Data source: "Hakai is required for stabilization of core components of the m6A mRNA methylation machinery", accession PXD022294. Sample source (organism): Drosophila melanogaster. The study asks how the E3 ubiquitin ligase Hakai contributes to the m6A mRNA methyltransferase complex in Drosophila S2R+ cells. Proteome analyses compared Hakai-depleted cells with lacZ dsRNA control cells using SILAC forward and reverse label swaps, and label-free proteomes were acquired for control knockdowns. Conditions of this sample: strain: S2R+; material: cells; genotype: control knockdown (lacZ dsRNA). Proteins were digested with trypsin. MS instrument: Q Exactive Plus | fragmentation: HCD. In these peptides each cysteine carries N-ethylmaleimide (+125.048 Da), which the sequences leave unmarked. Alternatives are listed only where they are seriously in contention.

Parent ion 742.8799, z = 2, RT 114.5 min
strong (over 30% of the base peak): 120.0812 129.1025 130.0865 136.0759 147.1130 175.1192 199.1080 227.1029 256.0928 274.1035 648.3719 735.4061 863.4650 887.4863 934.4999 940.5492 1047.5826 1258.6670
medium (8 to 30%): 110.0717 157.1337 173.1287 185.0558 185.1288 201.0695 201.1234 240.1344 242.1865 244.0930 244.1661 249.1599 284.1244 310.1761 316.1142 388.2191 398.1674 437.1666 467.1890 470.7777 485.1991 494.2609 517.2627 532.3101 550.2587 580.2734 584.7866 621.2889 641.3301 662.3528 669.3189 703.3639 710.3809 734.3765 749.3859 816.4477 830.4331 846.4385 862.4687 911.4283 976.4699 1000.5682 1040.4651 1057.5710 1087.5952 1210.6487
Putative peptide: [Delta:H(2)C(2)]-EAGGGSLAISVEGPSK
How sure: good
Share of listed intensity explained: 35% | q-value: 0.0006 | Precursor neutral mass: 1483.745 Da
Marked peaks: 147.11 (y1) | 388.22 (y4) | 517.26 (y5) | 703.36 (y7) | 816.45 (y8) | 887.49 (y9) | 1000.57 (y10) | 1087.60 (y11) | 1258.67 (y14) | 227.10 (b2) | 284.12 (b3) | 398.17 (b5) | 485.20 (b6) | 669.32 (b8) | 129.10 (y1-H2O) | 130.09 (y1-NH3) | 467.19 (b6-H2O) | 580.27 (b7-H2O) | 199.11 (a2) | 641.33 (a8) | 734.38 (precursor-NH3++)